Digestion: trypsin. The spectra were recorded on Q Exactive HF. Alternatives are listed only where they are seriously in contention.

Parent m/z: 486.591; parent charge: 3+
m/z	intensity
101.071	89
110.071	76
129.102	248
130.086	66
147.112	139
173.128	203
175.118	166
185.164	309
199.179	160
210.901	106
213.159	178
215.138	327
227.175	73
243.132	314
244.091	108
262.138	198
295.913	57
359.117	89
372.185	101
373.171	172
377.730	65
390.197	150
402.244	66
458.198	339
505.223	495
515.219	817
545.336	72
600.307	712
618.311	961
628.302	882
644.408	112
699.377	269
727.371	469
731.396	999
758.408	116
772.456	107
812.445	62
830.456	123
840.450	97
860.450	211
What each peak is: 147.112 (y1), 262.138 (y2), 390.197 (y3), 505.223 (y4), 618.311 (y5), 731.396 (y6), 830.456 (y7), 458.198 (b4), 515.219 (b5), 628.302 (b6), 727.371 (b7), 840.450 (b8), 129.102 (y1-H2O), 130.086 (y1-NH3), 372.185 (y3-H2O), 373.171 (y3-NH3), 812.445 (y7-H2O), 600.307 (a6), 699.377 (a7), 185.164 (int(IV-CO)), 199.179 (int(LI-CO)), 213.159 (int(IV)), 227.175 (int(LI)), 244.091 (int(DQ)), 359.117 (int(DQD)), 101.071 (Q immonium)
Ranking:
- RGEDGIVLIDQDK, almost certain
Molecular formula: C61H104N18O23 | Calculated mass: 1456.7522 Da | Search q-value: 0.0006 | Order not shown by the fragments: R1-D4